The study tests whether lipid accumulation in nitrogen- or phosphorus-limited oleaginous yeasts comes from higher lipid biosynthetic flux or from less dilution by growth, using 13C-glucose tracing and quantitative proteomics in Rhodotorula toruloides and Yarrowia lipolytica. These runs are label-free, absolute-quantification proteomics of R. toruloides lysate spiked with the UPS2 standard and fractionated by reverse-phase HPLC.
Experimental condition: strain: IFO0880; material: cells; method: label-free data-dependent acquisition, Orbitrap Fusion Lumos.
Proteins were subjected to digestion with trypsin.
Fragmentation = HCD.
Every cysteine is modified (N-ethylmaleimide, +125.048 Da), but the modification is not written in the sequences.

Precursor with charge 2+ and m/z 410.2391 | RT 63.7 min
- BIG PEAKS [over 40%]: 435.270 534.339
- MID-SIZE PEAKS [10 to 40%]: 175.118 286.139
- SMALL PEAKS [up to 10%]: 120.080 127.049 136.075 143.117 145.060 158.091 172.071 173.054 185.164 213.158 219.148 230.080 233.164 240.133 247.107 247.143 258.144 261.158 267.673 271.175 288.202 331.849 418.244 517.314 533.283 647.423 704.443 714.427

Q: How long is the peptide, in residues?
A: 7 residues.

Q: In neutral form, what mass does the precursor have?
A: With 1.00728 as the proton mass, (m/z − 1.00728) × 2 = 818.464 Da.

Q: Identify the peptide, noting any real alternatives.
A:
1. DGIVFLR	0.99

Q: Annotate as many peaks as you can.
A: 534.339 y4; 435.270 y3; 286.139 b3; 175.118 y1; 288.202 y2; 647.423 y5; 258.144 a3; 271.175 y2-NH3; 185.164 internal IV-CO; 173.054 b2; 247.143 internal VF; 418.244 y3-NH3; 145.060 a2; 219.148 internal VF-CO; 704.443 y6; 517.314 y4-NH3; 267.673 y4^2; 120.080 imm. F; 233.164 internal FL-CO; 213.158 internal IV; 158.091 y1-NH3; 261.158 internal FL

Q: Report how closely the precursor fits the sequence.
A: By calculation the m/z is 410.2398, which means an error of -1.7 ppm.

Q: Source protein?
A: TauD/TfdA-like domain-containing protein (FGENESH: predicted gene_6.505, A0A0K3CGJ8, Rhodotorula toruloides), residues 235 to 241; it is shared, with other genes numbering 2.

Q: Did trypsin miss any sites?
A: No missed sites.

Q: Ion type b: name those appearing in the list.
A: b2 and b3.